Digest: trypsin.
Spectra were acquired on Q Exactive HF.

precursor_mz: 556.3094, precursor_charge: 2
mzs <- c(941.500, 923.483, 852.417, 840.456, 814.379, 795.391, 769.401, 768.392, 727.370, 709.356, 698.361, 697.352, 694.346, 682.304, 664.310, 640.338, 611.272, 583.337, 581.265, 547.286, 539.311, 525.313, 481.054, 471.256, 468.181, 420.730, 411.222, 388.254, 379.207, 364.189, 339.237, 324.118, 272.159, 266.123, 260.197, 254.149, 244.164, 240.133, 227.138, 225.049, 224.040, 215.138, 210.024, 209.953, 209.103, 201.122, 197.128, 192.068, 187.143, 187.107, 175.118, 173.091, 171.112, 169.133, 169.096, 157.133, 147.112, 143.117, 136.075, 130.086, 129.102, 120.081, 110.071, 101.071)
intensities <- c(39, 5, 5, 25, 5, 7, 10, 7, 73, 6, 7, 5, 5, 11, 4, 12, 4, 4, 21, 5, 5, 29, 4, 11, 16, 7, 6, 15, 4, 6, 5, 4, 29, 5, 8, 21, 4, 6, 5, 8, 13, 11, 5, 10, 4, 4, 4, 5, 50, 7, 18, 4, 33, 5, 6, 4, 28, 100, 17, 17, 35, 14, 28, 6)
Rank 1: GITISDHGAIK (prob. 0.99)
Molecular formula: C48H82N14O16 | Monoisotopic mass: 1110.6033 Da | Share of listed intensity explained: 69% | Backbone bonds with an ion: 8 of 10 | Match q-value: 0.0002
Peak identities: 110.071: H immonium | 129.102: y_1-H2O | 130.086: y_1-NH3 | 143.117: a_2 | 147.112: y_1 | 171.112: b_2 | 187.143: int(IT-CO) | 197.128: int(IT-H2O) | 201.122: int(IS) | 215.138: int(IT) | 244.164: a_3 | 254.149: b_3-H2O | 260.197: y_2 | 266.123: int(HGA) | 272.159: b_3 | 364.189: y_7²⁺ | 379.207: int(HGAI) | 388.254: y_4 | 420.730: y_8²⁺ | 471.256: y_9²⁺ | 525.313: y_5 | 640.338: y_6 | 709.356: y_7-H2O | 727.370: y_7 | 840.456: y_8 | 852.417: b_9 | 923.483: y_9-H2O | 941.500: y_9